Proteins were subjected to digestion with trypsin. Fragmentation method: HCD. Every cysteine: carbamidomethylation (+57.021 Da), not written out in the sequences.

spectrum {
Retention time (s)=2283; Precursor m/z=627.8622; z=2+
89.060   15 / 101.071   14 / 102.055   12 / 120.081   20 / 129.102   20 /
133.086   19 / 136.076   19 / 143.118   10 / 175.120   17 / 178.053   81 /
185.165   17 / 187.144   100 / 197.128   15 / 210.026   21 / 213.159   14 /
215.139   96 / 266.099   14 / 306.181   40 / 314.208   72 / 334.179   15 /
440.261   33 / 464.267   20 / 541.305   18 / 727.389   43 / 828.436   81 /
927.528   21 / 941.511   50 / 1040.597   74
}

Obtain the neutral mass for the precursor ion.
Mass (neutral) 1253.710 Da, computed as (m/z − 1.00728) × 2.

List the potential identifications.
* TIVITWTPAPR (0.99)

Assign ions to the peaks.
| m/z | ion |
|---|---|
| 175.120 | y1 |
| 440.261 | y4 |
| 541.305 | y5 |
| 727.389 | y6 |
| 828.436 | y7 |
| 941.511 | y8 |
| 1040.597 | y9 |
| 215.139 | b2 |
| 314.208 | b3 |
| 197.128 | b2-H2O |
| 187.144 | a2 |
| 185.165 | internal IV-CO |
| 213.159 | internal IV |

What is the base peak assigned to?
m/z 187.144 is assigned as a2, that is, the first 2 residues (TI), charge 1+, minus CO.

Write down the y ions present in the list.
y1, y4, y5, y6, y7, y8 and y9.